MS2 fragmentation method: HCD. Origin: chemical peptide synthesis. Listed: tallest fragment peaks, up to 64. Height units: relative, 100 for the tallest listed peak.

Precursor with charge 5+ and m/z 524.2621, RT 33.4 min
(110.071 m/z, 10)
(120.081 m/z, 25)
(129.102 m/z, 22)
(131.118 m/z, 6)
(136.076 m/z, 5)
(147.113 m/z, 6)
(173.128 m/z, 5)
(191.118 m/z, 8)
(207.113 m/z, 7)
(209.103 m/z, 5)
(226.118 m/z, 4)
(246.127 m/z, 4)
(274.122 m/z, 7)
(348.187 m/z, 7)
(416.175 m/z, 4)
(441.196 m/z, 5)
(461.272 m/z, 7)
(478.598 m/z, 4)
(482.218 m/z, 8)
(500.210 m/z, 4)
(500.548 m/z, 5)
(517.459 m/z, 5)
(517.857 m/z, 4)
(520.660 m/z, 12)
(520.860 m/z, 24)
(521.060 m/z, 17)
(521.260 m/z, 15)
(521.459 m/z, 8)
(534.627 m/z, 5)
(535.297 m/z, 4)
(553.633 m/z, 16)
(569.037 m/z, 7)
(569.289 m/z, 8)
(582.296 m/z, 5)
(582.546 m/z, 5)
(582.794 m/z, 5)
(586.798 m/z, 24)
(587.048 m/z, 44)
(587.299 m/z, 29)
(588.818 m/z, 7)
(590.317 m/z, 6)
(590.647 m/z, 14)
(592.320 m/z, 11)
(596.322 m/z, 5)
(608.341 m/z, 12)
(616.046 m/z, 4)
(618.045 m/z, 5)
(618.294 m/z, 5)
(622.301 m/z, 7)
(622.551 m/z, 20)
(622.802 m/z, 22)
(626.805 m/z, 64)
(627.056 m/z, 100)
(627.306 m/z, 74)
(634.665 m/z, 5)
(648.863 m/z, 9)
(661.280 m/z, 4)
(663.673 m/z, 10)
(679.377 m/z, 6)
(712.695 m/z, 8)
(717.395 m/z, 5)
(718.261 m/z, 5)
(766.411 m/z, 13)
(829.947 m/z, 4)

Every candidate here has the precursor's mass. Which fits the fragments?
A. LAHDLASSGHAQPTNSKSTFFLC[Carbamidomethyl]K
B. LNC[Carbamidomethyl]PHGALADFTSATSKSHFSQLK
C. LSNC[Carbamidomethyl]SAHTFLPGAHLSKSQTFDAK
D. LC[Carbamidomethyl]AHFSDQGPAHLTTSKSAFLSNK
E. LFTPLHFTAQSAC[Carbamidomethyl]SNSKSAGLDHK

Chosen: D (LC[Carbamidomethyl]AHFSDQGPAHLTTSKSAFLSNK).

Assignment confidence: 0.99
Ion assignments:
147.113,y1+
348.187,y3+
461.272,y4+
608.341,y5+
679.377,y6+
766.411,y7+
592.320,y11++
648.863,y12++
717.395,y13++
478.598,y13+++
534.627,y15+++
829.947,y16++
553.633,y16+++
596.322,y17+++
634.665,y18+++
663.673,y19+++
712.695,y20+++
274.122,b2+
482.218,b4+
416.175,b7++
441.196,b12+++
129.102,y1-H2O+
246.127,a2+
520.660,p-H2O^5
520.860,p-NH3^5
226.118,GPA internal
110.071,Imm-H
120.081,Imm-F
521.060,p-NH3^5 13C
521.260,p-NH3^5 13C2
521.459,p-NH3^5 13C3